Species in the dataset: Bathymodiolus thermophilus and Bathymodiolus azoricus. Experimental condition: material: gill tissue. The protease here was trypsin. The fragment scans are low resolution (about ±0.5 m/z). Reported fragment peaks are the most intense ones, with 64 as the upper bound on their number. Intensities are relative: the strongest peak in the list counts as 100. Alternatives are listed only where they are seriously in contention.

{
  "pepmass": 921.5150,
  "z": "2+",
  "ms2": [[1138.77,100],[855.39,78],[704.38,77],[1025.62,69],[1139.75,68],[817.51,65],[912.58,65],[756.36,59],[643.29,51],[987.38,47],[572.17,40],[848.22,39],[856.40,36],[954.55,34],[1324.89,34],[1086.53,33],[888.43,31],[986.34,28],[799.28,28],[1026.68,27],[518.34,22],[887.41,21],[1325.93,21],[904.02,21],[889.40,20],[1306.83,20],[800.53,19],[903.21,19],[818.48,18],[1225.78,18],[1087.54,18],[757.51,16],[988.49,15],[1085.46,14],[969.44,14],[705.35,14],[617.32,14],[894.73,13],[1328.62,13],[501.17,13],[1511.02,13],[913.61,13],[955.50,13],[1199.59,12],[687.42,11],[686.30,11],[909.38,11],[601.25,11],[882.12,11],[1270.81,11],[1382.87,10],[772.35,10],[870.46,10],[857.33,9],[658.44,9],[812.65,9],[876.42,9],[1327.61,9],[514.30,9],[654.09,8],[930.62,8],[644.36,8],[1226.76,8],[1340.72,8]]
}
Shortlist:
1. LIDTDKLIILSVGGANAE: 99%
PTMs: none | Molecular formula: C81H140N20O28 | Calculated monoisotopic mass: 1841.0146 Da | Precursor mass error: +0.5 ppm | Share of listed intensity explained: 44% | Precursor neutral mass: 1841.015 Da | Order not shown by the fragments: L1-D5, K6-I8, G13-N16
Matched peaks: 1138.77 [b10], 704.38 [y8], 1025.62 [b9], 1139.75 [b10 isotope], 817.51 [y9], 643.29 [y13++], 848.22 [b17++], 1324.89 [b12], 1026.68 [b9 isotope], 518.34 [y6], 1325.93 [b12 isotope], 1306.83 [b12-H2O], 818.48 [y9 isotope], 1225.78 [b11], 705.35 [y8 isotope], 617.32 [y7], 686.30 [b6 or y8-H2O], 658.44 [a6], 812.65 [b16++], 930.62 [y10], 1226.76 [b11 isotope]